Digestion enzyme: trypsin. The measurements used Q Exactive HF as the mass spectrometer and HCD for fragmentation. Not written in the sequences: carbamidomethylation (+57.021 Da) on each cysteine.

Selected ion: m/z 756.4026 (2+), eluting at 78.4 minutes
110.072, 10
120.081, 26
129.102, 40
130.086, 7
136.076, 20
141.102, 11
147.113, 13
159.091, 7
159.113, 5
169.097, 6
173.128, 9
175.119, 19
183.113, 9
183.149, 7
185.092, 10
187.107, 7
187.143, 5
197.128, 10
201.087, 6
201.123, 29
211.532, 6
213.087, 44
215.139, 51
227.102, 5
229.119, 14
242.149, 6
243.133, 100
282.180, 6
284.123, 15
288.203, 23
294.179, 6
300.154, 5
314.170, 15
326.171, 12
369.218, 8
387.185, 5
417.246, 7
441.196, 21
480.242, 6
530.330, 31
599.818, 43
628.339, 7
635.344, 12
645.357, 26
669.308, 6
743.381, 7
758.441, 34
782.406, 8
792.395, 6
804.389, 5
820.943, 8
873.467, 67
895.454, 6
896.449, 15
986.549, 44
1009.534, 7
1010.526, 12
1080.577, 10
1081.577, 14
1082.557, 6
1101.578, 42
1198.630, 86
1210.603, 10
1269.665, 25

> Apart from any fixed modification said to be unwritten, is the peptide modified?
Negative.

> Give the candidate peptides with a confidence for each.
LEAPDIDLDLELR - high, 99%

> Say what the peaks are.
y1 +R = 175.12, y2 +L = 288.20, y3 +E = 417.25, y4 +L = 530.33, y5 +D = 645.36, y6 +L = 758.44, y7 +D = 873.47, y8 +I = 986.55, y9 +D = 1101.58, y10 +P = 1198.63, y10++ = 599.82, y11 +A = 1269.67, y11++ = 635.34, b2 +LE = 243.13, b3 +A = 314.17, a2 = 215.14, int. AP-CO = 141.10, int. AP = 169.10, int. PD-CO = 185.09, int. EA = 201.09, int. DI-CO = 201.12, int. PD = 213.09, int. DI = 229.12, int. APD = 284.12, int. PDI = 326.17, int. PDID = 441.20, int. PDIDLD = 669.31

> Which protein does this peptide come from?
Titin (Ttn, A2ASS6), residues 24726 to 24738 (shared; other genes: 1).

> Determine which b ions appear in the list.
b2 and b3.

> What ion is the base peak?
That peak, m/z 243.133, is b2: the first 2 residues (LE), charge 1+.

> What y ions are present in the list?
y1, y2, y3, y4, y5, y6, y7, y8, y9, y10 and y11.